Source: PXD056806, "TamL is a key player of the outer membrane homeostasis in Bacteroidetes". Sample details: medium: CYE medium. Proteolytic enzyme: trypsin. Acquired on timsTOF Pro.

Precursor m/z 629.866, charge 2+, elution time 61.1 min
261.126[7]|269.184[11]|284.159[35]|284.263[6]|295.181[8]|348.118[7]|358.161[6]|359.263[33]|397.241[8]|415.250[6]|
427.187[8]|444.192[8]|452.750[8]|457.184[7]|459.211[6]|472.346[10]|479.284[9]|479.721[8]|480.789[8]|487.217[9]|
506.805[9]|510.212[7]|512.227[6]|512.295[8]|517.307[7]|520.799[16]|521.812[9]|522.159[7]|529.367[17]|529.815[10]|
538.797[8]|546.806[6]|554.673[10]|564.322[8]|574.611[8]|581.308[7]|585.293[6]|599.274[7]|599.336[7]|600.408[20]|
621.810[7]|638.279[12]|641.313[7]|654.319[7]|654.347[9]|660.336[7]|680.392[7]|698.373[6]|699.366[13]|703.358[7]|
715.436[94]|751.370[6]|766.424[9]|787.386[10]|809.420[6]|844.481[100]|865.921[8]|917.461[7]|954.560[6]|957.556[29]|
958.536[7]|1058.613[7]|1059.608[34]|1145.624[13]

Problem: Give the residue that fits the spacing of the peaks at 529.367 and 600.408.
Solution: Difference 71.041, in line with alanine (A) (residue mass 71.037).

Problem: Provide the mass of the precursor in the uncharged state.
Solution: The calculation (m/z − 1.00728) × 2 returns 1257.717 Da.

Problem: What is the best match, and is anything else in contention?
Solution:
* LSTLEDAGIIVK, probability 99%

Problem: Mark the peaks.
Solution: 284.159 b3-H2O, 358.161 int. LED, 359.263 y3, 397.241 b4-H2O, 415.250 b4, 459.211 int. TLED, 472.346 y4, 479.284 y9++, 520.799 y10-H2O++, 529.367 y5, 529.815 y10++, 564.322 y11-H2O++, 600.408 y6, 641.313 b6-H2O, 715.436 y7, 787.386 b8, 844.481 y8, 957.556 y9, 1058.613 y10, 1145.624 y11

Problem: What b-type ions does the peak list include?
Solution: b4 and b8.

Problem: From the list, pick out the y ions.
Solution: y3, y4, y5, y6, y7, y8, y9, y10 and y11.

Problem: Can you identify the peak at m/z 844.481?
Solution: Assignment for m/z 844.481: y8, i.e. the last 8 residues (EDAGIIVK), charge 1+.

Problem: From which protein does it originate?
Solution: Transcriptional regulator, HxlR family (Fjoh_3099, A5FFA8), residues 65 to 76.